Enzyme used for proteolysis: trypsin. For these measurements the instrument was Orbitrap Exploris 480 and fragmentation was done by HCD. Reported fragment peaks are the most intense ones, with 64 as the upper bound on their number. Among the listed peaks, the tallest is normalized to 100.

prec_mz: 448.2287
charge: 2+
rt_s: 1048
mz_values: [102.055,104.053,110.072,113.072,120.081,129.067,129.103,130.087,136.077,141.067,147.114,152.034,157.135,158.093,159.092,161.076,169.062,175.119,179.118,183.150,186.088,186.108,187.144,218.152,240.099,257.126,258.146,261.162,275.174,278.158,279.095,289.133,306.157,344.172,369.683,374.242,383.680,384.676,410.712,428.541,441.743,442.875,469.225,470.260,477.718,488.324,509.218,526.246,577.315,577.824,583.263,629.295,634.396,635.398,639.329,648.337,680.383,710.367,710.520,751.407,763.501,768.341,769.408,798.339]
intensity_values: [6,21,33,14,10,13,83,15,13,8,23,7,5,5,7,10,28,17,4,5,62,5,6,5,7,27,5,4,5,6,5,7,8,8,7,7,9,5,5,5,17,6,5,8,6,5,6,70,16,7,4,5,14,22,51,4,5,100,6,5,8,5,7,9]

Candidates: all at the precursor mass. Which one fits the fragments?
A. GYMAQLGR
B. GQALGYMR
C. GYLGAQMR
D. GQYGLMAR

Selected: B, GQALGYMR.

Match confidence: 99%
Ions assigned: immonium M (104.053), immonium Y (136.077), a2 (158.093), b2-NH3 (169.062), y1 (175.119), b2 (186.088), b3-NH3 (240.099), b3 (257.126), y2-NH3 (289.133), y2 (306.157), y3 (469.225), y4-NH3 (509.218), y4 (526.246), y5 (639.329), y6 (710.367)